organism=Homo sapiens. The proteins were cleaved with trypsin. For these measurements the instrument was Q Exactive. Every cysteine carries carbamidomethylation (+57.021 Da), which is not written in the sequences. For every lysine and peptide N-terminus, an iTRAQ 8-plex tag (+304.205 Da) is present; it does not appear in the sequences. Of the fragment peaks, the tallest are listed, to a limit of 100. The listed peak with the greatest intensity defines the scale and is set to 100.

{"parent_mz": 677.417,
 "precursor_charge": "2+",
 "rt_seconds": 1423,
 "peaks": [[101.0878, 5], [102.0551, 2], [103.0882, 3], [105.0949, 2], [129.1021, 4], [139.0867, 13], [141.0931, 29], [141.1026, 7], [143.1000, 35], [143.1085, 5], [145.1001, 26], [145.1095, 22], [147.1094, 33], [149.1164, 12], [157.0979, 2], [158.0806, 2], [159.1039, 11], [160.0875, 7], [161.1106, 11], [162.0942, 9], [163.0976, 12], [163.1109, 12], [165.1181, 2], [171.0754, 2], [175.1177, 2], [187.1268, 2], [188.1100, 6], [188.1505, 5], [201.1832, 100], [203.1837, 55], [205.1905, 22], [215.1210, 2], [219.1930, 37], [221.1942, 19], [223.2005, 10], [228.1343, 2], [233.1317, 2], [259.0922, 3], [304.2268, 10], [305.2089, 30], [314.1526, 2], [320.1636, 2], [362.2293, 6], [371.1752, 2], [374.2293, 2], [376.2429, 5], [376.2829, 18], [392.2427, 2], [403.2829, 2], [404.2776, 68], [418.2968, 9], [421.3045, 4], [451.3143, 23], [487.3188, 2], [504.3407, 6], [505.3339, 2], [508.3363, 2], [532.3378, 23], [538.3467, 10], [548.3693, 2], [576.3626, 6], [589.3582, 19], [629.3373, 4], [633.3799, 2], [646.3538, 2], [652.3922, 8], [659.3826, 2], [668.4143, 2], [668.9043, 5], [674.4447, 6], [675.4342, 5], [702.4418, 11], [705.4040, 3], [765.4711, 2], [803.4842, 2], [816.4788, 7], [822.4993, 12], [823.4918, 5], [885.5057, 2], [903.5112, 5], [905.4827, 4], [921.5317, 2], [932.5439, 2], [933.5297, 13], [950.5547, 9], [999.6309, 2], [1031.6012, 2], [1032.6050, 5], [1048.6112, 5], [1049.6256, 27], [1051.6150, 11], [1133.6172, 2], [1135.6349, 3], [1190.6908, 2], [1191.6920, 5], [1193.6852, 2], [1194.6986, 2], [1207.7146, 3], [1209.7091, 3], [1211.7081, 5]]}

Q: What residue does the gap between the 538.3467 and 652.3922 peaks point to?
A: The observed gap, 114.0455, agrees with the residue mass of asparagine (N), 114.0429.

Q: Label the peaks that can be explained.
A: 451.3143 -> y1 +K, 538.3467 -> y2 +S, 652.3922 -> y3 +N, 765.4711 -> y4 +L, 822.4993 -> y5 +G, 950.5547 -> y6 +Q, 404.2776 -> b1 +V, 532.3378 -> b2 +Q, 589.3582 -> b3 +G, 702.4418 -> b4 +L, 816.4788 -> b5 +N, 903.5112 -> b6 +S, 374.2293 -> y4-H2O^2, 932.5439 -> y6-H2O, 933.5297 -> y6-NH3, 885.5057 -> b6-H2O, 376.2829 -> a1, 504.3407 -> a2, 674.4447 -> a4, 668.4143 -> p-H2O^2, 668.9043 -> p-NH3^2, 305.2089 -> intact tag

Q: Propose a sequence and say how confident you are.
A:
#1 VQGLNSK (99%)

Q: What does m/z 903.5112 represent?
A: mz=903.5112; ion=b6; description=the first 6 residues (VQGLNS), charge 1+

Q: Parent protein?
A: Filamin-C (FLNC, Q14315), residues 971 to 977.

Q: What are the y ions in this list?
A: y1, y2, y3, y4, y5 and y6.